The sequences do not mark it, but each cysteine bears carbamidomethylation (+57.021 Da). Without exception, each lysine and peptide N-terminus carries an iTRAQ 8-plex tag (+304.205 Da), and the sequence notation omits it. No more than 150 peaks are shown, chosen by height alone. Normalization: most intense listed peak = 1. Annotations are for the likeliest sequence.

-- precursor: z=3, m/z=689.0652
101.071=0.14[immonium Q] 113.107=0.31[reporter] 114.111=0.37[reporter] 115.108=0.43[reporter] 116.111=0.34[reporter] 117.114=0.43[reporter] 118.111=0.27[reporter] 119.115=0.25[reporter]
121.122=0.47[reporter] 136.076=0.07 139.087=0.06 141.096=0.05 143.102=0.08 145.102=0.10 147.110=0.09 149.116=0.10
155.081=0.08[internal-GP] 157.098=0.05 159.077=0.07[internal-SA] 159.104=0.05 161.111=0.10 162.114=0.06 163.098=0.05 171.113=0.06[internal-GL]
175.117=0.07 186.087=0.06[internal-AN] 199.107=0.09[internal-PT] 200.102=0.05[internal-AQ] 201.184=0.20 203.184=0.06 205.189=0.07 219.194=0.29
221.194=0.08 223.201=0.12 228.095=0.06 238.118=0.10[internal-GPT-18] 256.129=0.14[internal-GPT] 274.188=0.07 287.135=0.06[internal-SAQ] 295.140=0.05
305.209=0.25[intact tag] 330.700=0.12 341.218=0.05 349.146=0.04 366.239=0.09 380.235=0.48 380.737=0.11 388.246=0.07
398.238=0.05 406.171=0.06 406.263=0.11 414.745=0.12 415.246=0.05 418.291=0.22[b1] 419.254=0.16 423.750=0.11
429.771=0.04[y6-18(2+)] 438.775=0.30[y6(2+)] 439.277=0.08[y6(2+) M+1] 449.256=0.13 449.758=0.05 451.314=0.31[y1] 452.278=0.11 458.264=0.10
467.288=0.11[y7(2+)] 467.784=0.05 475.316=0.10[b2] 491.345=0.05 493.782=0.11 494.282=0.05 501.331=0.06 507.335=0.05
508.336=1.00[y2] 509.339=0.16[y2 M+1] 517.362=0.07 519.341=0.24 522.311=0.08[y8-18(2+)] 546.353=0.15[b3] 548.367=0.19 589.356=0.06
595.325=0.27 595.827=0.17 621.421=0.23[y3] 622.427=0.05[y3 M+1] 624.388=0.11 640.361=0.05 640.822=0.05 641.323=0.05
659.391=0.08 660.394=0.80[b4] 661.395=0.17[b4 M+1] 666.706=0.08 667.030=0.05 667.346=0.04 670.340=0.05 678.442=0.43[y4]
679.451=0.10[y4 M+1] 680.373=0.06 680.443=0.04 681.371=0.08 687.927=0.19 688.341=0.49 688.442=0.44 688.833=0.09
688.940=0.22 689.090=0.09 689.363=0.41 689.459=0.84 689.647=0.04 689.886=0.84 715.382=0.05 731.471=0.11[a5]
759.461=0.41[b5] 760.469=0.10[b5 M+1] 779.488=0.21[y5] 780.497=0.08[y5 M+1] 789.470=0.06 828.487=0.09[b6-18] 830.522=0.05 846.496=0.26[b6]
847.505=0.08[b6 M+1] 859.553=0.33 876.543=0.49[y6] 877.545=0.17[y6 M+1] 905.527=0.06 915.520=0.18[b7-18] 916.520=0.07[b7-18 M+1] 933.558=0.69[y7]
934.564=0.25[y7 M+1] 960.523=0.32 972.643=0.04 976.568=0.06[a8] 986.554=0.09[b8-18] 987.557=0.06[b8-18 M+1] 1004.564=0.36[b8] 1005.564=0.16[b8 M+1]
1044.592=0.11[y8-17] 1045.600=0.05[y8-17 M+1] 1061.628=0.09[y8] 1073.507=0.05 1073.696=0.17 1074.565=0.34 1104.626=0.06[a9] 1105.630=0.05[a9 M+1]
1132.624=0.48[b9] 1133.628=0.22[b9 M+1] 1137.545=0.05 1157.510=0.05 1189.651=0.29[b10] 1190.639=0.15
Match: LGANVSSAQGPTGLGK [almost certain]
Chemical formula: C75[13C]14H153N25[15N]2O28
Calculated mass: 2064.1789 Da
Precursor mass error: -2.5 ppm
Intensity explained: 54%
Protein match: Photosystem II CP43 reaction center protein (psbC, A0A6B9XQU0)
Taxon: Phaeodactylum tricornutum
Measured neutral mass: 2064.174 Da
Stretches of unproven order: S7-A8

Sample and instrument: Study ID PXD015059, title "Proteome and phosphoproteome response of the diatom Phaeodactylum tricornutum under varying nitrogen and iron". Sample species: Phaeodactylum tricornutum. Proteolysis was carried out with trypsin. MS used: LTQ Orbitrap Velos.